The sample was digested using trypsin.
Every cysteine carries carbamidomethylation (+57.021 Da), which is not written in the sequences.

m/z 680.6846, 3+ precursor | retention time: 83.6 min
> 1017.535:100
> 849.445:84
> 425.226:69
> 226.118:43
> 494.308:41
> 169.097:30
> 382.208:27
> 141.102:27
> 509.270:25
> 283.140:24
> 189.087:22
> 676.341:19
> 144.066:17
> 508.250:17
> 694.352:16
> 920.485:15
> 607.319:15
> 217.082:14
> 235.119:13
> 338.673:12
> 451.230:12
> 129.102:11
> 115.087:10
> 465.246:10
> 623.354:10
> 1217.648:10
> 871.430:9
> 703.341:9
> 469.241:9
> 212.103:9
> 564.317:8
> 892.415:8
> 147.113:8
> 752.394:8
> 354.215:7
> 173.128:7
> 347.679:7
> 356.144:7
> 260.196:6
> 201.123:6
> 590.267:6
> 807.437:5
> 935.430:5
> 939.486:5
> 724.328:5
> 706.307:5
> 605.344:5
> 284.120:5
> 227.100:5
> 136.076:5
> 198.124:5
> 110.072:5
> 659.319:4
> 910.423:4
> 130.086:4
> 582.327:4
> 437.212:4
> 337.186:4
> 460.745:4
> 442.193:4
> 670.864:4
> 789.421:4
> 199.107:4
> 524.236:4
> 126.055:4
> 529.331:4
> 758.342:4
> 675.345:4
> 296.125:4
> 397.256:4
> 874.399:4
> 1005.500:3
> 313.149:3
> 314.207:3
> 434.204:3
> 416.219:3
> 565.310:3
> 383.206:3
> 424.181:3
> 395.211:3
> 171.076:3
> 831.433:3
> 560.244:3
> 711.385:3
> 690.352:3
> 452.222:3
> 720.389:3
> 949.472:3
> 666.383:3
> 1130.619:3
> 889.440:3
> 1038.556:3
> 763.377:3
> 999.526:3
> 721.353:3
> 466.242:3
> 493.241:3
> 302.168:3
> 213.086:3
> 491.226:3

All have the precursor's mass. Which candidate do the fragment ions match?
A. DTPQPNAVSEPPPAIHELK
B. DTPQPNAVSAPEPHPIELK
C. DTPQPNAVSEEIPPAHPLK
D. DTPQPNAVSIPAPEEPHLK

(D)

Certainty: firm
Explained peaks:
1017.54  y9
849.45  y7
425.23  y7^2
226.12  int(PQ)
494.31  y4
169.10  int(PA)
382.21  int(PNAV)
141.10  int(PA-28)
509.27  y9^2
283.14  int(PNA)
189.09  a2
508.25  int(PQPNA)
920.49  y8
607.32  int(PQPNAV)
217.08  b2
235.12  int(PH)
129.10  y1-18
623.35  y5
1217.65  y11
703.34  int(PEEPHL)
469.24  int(PNAVS)
212.10  int(PN)
892.42  b9-18
147.11  y1
752.39  y6
173.13  int(SI-28)
356.14  int(PEE)
260.20  y2
201.12  int(SI)
724.33  b7
605.34  y5-18
227.10  int(PE)
198.12  int(PQ-28)
110.07  imm(H)
910.42  b9
130.09  y1-17
582.33  int(PNAVSI)
437.21  int(PQPN)
460.75  y8^2
442.19  b4
199.11  int(TP)
524.24  int(PAPEE)
296.13  b3-18
397.26  y3
1005.50  b10-18
416.22  y7-18^2
424.18  b4-18
831.43  y7-18
1130.62  y10
999.53  y9-18